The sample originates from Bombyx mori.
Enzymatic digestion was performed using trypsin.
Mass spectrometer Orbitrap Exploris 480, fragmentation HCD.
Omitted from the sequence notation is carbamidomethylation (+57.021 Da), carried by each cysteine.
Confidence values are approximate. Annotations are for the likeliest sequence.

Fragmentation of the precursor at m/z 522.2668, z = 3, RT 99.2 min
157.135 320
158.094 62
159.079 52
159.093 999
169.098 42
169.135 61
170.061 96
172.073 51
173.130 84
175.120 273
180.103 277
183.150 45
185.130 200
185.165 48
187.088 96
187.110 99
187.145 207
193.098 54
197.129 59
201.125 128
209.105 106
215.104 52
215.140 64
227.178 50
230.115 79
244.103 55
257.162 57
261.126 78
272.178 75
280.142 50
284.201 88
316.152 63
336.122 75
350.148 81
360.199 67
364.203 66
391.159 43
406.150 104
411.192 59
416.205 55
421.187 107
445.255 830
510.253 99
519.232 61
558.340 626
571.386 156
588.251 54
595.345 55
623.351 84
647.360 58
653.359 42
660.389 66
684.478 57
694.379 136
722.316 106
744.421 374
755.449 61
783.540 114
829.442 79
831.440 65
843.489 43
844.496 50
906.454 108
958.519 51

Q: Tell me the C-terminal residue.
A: R (arginine).

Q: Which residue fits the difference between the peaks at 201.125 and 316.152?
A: The gap is 115.027, which matches aspartate (D), residue mass 115.027.

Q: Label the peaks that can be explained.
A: y1 +R (175.120) | y4 +GNV (445.255) | y5 +L (558.340) | y6 +W (744.421) | y7 +V (843.489) | y8 +D (958.519) | b2 +LS (201.125) | b3 +D (316.152) | y1-NH3 (158.094) | y2-NH3 (257.162) | y6-NH3++ (364.203) | a2 (173.130) | internal-GN (172.073) | internal-DV-CO (187.110) | internal-DV (215.104) | internal-GYD (336.122) | immonium W (159.093)

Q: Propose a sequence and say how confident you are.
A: LSDAGYDVWLGNVR
P(correct): 0.99

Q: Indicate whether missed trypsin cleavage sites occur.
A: No site was missed.

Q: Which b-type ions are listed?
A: b2 and b3.

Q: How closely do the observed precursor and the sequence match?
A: Theory gives m/z 522.2633; the error is then +6.6 ppm.